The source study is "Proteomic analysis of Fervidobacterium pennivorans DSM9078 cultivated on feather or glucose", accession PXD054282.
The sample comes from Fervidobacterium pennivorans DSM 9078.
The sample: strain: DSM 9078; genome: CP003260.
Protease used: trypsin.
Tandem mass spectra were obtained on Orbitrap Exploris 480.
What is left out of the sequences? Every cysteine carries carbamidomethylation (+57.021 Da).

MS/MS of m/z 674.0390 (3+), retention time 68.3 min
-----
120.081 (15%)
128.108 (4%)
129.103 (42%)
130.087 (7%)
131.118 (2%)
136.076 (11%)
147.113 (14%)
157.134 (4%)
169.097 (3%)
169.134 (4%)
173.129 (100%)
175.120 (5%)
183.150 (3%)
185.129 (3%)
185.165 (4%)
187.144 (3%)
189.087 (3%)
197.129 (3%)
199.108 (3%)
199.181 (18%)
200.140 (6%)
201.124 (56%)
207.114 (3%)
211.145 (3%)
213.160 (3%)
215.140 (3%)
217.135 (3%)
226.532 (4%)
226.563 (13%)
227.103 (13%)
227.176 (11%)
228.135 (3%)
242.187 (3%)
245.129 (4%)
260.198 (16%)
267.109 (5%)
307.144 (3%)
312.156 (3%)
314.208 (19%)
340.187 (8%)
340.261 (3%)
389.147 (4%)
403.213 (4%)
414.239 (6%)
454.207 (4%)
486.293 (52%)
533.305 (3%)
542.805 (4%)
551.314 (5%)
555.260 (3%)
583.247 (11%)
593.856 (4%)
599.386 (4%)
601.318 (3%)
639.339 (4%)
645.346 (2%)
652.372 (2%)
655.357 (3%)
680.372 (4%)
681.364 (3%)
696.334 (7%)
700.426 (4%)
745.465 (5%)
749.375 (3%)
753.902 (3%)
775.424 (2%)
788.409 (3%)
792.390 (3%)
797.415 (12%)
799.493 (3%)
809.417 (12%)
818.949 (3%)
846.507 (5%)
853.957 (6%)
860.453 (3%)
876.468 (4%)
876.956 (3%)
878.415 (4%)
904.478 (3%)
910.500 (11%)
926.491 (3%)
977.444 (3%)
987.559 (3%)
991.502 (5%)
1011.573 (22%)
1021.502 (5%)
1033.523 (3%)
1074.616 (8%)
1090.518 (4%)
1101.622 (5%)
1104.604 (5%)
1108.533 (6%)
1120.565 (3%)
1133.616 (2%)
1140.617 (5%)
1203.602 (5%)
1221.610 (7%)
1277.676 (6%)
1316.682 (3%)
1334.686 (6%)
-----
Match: TVLISTQHEPDVTIPEIK (high)
Modifications: none
Monoisotopic mass: 2019.0888 Da
Explained intensity: 64%
Backbone bonds with an ion: 12 of 17
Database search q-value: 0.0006
Taxon: Fervidobacterium pennivorans
Measured neutral mass: 2019.095 Da
Explained peaks: {"a2": 173.129, "b2": 201.124, "y4": 486.293, "y1-H2O": 129.103, "y9": 1011.573, "b3": 314.208, "LI-CO internal": 199.181, "y2": 260.198, "y1": 147.113, "EP internal": 227.103, "y14(2+)": 797.415, "LI internal": 227.176, "y16(2+)": 910.500, "IPE internal": 340.187, "y1-NH3": 130.087, "b11": 1221.610, "y11": 1277.676, "y15(2+)": 853.957, "b11-H2O": 1203.602, "y10": 1140.617, "HE internal": 267.109, "VL-CO internal": 185.165, "y11(2+)": 639.339, "STQH internal": 454.207, "y6": 700.426, "EP-CO internal": 199.108, "TI internal": 215.140, "VL internal": 213.160, "IP internal": 211.145, "y2-H2O": 242.187, "PDV internal": 312.156, "IP-CO internal": 183.150, "TI-H2O internal": 197.129, "ST internal": 189.087, "y13(2+)": 753.902, "TI-CO internal": 187.144, "y14-H2O(2+)": 788.409, "y7": 799.493}